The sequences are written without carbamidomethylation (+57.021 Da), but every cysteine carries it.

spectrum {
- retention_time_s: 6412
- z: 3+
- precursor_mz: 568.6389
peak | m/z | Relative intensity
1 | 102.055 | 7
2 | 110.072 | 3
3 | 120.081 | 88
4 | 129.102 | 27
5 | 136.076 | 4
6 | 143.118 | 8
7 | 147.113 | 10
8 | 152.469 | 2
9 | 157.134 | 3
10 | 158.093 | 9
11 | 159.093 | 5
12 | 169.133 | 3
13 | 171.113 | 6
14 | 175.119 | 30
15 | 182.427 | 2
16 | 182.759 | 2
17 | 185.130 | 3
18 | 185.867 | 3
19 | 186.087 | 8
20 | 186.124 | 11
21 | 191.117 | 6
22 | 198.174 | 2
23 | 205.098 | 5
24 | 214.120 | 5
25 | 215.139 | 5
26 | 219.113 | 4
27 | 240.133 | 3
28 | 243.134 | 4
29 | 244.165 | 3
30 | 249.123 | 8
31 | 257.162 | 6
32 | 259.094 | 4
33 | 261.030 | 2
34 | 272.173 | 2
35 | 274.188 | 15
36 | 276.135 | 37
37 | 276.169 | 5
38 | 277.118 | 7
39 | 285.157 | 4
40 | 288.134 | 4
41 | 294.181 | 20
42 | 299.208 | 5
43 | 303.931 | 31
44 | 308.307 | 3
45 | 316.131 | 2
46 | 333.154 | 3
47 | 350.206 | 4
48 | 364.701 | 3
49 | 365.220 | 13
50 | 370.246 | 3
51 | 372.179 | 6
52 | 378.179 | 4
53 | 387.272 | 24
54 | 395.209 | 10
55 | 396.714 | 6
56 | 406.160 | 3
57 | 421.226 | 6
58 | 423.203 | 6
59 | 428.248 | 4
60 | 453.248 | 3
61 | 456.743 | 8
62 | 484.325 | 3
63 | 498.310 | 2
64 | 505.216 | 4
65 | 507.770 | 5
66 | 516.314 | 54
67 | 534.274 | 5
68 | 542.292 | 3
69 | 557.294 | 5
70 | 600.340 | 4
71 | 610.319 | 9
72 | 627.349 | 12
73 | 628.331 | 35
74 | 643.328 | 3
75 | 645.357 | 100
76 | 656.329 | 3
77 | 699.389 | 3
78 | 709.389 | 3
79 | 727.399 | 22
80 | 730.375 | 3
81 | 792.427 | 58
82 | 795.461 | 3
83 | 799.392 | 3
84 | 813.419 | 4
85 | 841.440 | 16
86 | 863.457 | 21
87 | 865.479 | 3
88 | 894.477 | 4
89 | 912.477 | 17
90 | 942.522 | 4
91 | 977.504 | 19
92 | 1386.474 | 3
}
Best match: GKIEEAVNAFEELVR
Certainty: 99%
Modifications: none | Formula: C75H122N20O25 | Calculated mass: 1702.8890 Da | Precursor error: +3.4 ppm | Bond coverage: 13 of 14 | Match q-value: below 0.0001 | Protein: Aspartyl/asparaginyl beta-hydroxylase (Asph, Q8BSY0) | Protein positions: 338-352 | Species: Mus musculus | Order not shown by the fragments: G1-K2
Assigned peaks: 175.119 [y1] | 274.188 [y2] | 387.272 [y3] | 516.314 [y4] | 645.357 [y5] | 792.427 [y6] | 396.714 [y6 2+] | 863.457 [y7] | 977.504 [y8] | 186.124 [b2] | 299.208 [b3] | 428.248 [b4] | 557.294 [b5] | 628.331 [b6] | 727.399 [b7] | 841.440 [b8] | 421.226 [b8 2+] | 912.477 [b9] | 456.743 [b9 2+] | 158.093 [y1-NH3] | 257.162 [y2-NH3] | 370.246 [y3-NH3] | 627.349 [y5-H2O] | 610.319 [b6-H2O] | 709.389 [b7-H2O] | 894.477 [b9-H2O] | 143.118 [int AV-CO] | 171.113 [int AV] | 186.087 [int NA] | 191.117 [int AF-CO] | 214.120 [int VN] | 215.139 [int IE-CO] | 219.113 [int AF] | 243.134 [int IE] | 249.123 [int FE-CO] | 259.094 [int EE] | 277.118 [int FE] | 285.157 [int AVN] | 333.154 [int NAF] | 372.179 [int IEE] | 406.160 [int FEE] | 102.055 [imm. E] | 120.081 [imm. F]

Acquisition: This sample is of Mus musculus origin. Sample conditions: genotype: wild type; health: healthy. The digesting enzyme was trypsin. Instrument used: Q Exactive HF-X. Fragmentation used: HCD.